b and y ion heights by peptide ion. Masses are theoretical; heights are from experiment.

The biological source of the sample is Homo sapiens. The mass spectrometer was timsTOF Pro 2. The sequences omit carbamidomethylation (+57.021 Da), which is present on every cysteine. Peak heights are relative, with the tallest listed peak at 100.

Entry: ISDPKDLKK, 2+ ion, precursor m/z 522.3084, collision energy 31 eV
316.150 64 b3
388.292 70 y3
503.319 37 y4
541.298 45 b5
631.414 98 y5
656.325 82 b6
728.466 100 y6
769.409 64 b7
843.493 52 y7
897.504 13 b8
930.525 28 y8

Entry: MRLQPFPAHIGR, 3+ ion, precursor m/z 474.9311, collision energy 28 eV
401.233 36 b3
435.736 63 b7++
482.283 39 y4
529.292 66 b4
553.320 41 y5
650.373 98 y6
773.413 100 b6
797.442 86 y7

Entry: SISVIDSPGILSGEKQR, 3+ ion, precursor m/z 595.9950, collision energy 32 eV
288.155 42 b3
431.272 38 y3
542.809 74 y10++
586.325 41 y11++
615.335 19 b6
617.337 66 y5
643.839 47 y12++
700.381 46 y13++
704.369 100 y6
817.453 9 y7
930.537 9 y8
987.558 34 y9
1084.611 47 y10
1171.643 28 y11
1286.670 9 y12

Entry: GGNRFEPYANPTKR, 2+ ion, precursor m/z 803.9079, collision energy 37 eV
303.214 63 y2
385.194 26 b4
501.314 93 y4
532.263 50 b5
615.357 91 y5
661.305 100 b6
686.394 24 y6
946.510 22 y8
1106.501 46 b10
1432.697 22 b13

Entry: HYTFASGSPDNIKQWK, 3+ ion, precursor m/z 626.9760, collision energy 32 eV
301.130 93 b2
333.192 55 y2
354.161 48 b6++
402.177 24 b3
461.251 71 y3
514.780 57 y8++
549.246 40 b4
558.296 49 y9++
589.346 65 y4
620.283 100 b5
630.323 48 y11++
702.430 29 y5
764.336 34 b7
773.868 35 b14++
851.368 56 b8
931.500 40 y7
1028.552 56 y8
1063.448 17 b10
1177.491 12 b11

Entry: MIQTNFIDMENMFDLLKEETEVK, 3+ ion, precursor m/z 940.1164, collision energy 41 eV
373.190 52 b3
375.224 64 y3
474.238 28 b4
544.814 100 y9++
588.281 14 b5
605.314 15 y5
675.861 12 y11++
734.357 27 y6
735.349 13 b6
798.403 79 y13++
862.452 24 y7
862.924 40 y14++
928.444 38 y15++
985.958 30 y16++
1042.500 47 y17++
1042.996 35 b17++
1116.034 26 y18++
1173.056 12 y19++
1203.647 76 y10
1223.543 26 b10
1223.579 30 y20++
1287.084 76 b21++
1287.609 85 y21++
1344.151 28 y22++
1350.715 26 y11

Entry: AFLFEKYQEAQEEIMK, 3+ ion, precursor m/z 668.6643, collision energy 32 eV
391.237 89 y3
424.713 100 y7++
698.842 42 y11++
736.403 16 b6
742.856 16 b12++
763.364 69 y12++
836.898 94 y13++
848.418 16 y7
893.440 82 y14++
977.461 18 y8
1105.519 39 y9